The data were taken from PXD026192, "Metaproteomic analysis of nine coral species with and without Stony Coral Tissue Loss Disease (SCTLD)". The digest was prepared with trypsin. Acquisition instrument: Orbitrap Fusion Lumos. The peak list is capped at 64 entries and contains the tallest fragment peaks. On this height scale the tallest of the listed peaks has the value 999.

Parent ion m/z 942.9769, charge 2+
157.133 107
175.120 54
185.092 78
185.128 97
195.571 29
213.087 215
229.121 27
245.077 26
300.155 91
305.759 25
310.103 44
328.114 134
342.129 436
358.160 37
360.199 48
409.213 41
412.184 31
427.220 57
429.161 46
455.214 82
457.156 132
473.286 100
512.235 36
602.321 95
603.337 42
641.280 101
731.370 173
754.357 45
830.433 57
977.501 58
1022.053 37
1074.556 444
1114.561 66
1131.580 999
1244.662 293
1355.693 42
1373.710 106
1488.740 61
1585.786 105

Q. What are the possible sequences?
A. ALDPDEIGPFVEELANR
Est. probability: 99%
Runners-up: none

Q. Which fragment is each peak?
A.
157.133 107 a2
175.120 54 y1
185.092 78 internal DP-28
185.128 97 b2
195.571 29 none
213.087 215 internal DP
229.121 27 none
245.077 26 internal DE
300.155 91 b3
305.759 25 none
310.103 44 none
328.114 134 internal DPD
342.129 436 internal PDE
358.160 37 internal DEI
360.199 48 y3
409.213 41 none
412.184 31 none
427.220 57 none
429.161 46 none
455.214 82 internal PDEI
457.156 132 internal DPDE
473.286 100 y4
512.235 36 b5
602.321 95 y5
603.337 42 none
641.280 101 b6
731.370 173 y6
754.357 45 b7
830.433 57 y7
977.501 58 y8
1022.053 37 none
1074.556 444 y9
1114.561 66 y10-17
1131.580 999 y10
1244.662 293 y11
1355.693 42 y12-18
1373.710 106 y12
1488.740 61 y13
1585.786 105 y14

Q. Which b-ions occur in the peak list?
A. b2, b3, b5, b6 and b7.

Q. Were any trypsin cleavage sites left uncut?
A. Count: 0.